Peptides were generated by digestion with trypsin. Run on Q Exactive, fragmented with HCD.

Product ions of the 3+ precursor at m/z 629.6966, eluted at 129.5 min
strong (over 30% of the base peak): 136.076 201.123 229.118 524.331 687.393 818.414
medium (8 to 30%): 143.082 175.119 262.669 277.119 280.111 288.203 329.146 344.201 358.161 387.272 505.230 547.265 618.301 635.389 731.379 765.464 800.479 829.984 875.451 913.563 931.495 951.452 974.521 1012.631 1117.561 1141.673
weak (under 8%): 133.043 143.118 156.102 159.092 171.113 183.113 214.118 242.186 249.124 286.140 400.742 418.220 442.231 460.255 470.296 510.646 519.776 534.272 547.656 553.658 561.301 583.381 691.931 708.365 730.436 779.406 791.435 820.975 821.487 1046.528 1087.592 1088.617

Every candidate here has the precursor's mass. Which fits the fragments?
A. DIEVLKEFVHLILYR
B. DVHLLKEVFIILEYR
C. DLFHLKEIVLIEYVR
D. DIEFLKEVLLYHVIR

Answer: D
Matches among the b and y ions: 7 for A, 1 for B, 4 for C and 21 for D.

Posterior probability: 99%
Peak labels: 175.119 is y1; 288.203 is y2; 387.272 is y3; 524.331 is y4; 262.669 is y4^2; 687.393 is y5; 344.201 is y5^2; 800.479 is y6; 400.742 is y6^2; 913.563 is y7; 1012.631 is y8; 1141.673 is y9; 635.389 is y10^2; 691.931 is y11^2; 765.464 is y12^2; 510.646 is y12^3; 829.984 is y13^2; 553.658 is y13^3; 229.118 is b2; 358.161 is b3; 505.230 is b4; 875.451 is b7; 974.521 is b8; 820.975 is y13-H2O^2; 791.435 is b13-H2O^2; 201.123 is a2; 242.186 is internal LK; 249.124 is internal EF-CO; 277.119 is internal EF; 470.296 is internal LKEV; 136.076 is immonium Y